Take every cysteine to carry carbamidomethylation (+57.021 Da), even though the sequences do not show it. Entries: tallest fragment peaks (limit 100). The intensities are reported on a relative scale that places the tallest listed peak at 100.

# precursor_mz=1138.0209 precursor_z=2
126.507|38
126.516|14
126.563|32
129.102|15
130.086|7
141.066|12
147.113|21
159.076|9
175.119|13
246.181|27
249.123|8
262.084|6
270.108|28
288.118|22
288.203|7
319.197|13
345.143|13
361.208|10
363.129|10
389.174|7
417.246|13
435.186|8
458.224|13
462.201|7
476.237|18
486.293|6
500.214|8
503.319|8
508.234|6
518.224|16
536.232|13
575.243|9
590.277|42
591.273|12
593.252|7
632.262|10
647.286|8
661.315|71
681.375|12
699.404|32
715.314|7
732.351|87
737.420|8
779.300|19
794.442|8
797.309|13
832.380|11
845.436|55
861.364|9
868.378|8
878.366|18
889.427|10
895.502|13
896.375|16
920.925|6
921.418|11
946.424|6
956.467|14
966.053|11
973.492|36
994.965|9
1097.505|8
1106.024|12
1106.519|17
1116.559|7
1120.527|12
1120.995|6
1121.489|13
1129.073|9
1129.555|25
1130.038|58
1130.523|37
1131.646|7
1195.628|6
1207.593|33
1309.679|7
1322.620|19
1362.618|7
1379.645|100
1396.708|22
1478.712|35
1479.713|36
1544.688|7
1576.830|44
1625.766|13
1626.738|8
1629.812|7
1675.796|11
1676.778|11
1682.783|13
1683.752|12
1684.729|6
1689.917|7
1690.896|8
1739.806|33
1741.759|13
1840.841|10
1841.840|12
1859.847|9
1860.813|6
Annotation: 147.113 is y1 +K; 246.181 is y2 +V; 361.208 is y3 +D; 476.237 is y4 +D; 590.277 is y5 +N; 661.315 is y6 +A; 732.351 is y7 +A; 845.436 is y8 +L; 973.492 is y9 +Q; 1207.593 is y11 +AY; 1322.620 is y12 +D; 1379.645 is y13 +G; 1478.712 is y14 +V; 1840.841 is y18; 920.925 is y18++; 159.076 is b2 +GT; 288.118 is b3 +E; 435.186 is b4 +F; 536.232 is b5 +T; 593.252 is b6 +G; 797.309 is b8 +GM[Oxidation]; 896.375 is b9 +V; 129.102 is y1-H2O; 130.086 is y1-NH3; 458.224 is y4-H2O; 956.467 is y9-NH3; 1362.618 is y13-NH3; 1675.796 is y17-CH4SO; 141.066 is b2-H2O; 270.108 is b3-H2O; 518.224 is b5-H2O; 575.243 is b6-H2O; 632.262 is b7-H2O; 779.300 is b8-H2O; 832.380 is b9-CH4SO; 878.366 is b9-H2O; 249.123 is int. FT; 262.084 is int. GGM[Oxidation]; 1479.713 is y14 isotope; 1841.840 is y18 isotope
Call: GTEFTGGM[Oxidation]VGDAYQLAANDDVK - 90%
Elemental formula: C96H147N25O37S
Share of listed intensity explained: 53%
Source protein: OmpA family protein (DWX27_06550, A0A3E4I2T6)
Protein positions: 147-168
Observed mass: 2274.027 Da
Another precursor seems to contribute: NNFRDAVEAAEAVGATQDELR [z=2] - 175.119 is y1; 288.203 is y2; 417.246 is y3; 647.286 is b5; 1629.812 is y16; 1859.847 is b18

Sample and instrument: For digestion, trypsin was used. Acquisition details: instrument Orbitrap Exploris 480, fragmentation HCD.